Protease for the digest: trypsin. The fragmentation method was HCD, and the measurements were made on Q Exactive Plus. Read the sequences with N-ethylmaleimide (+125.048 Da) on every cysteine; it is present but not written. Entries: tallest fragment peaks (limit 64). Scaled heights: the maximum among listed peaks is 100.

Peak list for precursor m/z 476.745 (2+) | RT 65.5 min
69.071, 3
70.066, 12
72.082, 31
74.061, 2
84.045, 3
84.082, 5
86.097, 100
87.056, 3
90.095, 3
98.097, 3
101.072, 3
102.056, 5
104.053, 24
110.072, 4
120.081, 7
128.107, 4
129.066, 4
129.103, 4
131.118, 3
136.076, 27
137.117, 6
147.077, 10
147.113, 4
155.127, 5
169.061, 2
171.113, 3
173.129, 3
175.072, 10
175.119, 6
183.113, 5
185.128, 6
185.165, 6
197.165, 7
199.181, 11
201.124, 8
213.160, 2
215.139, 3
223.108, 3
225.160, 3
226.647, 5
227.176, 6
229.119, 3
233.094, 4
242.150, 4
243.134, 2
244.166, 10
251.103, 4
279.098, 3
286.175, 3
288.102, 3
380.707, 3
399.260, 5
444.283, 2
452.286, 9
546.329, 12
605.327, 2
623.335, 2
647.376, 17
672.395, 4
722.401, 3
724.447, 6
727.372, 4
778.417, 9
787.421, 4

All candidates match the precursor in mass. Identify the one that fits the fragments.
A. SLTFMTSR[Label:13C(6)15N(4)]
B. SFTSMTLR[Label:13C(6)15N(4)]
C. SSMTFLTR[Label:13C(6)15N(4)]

C, that is, SSMTFLTR[Label:13C(6)15N(4)].

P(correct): 99%
Explained peaks:
y1 +R[Label:13C(6)15N(4)]: 185.128
y2 +T: 286.175
y3 +L: 399.260
y4 +F: 546.329
y5 +T: 647.376
y6 +M: 778.417
b2 +SS: 175.072
y6-H2O²⁺: 380.707
b3-H2O: 288.102
a2: 147.077
LT internal: 215.139
MT internal: 233.094
immonium T: 74.061
immonium L/I: 86.097
immonium M: 104.053
immonium F: 120.081